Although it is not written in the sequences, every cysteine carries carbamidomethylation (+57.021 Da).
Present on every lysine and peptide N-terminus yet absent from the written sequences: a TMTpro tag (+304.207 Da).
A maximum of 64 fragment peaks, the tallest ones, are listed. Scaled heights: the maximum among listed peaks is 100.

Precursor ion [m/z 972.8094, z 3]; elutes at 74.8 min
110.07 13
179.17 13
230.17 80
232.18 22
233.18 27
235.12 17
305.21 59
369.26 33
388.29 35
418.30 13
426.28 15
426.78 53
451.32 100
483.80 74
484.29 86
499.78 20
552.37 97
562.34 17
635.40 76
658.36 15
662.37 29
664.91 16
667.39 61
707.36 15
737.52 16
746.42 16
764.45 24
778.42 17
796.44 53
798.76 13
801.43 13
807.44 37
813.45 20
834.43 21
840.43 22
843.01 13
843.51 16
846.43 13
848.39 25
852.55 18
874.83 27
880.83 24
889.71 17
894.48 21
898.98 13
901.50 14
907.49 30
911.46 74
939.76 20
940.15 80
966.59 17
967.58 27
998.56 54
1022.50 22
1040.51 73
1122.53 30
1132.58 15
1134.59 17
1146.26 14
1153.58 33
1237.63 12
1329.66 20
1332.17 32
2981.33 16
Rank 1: ANS[Phospho]KS[Phospho]EGS[Phospho]PVLPHEPSK (0.70)
Ion assignments: 451.32: y1+, 635.40: y3+, 764.45: y4+, 901.50: y5+, 998.56: y6+, 499.78: y6++, 940.15: parent-H3PO4+++, 110.07: immonium H, 305.21: whole tag

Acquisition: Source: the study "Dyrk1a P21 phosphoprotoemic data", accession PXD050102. The sample was sourced from Mus musculus. The sample: material: whole brain; time: postnatal day 21; extract: phosphopeptide immunoaffinity enrichment. Protease: trypsin. Instrument: Orbitrap Fusion, HCD.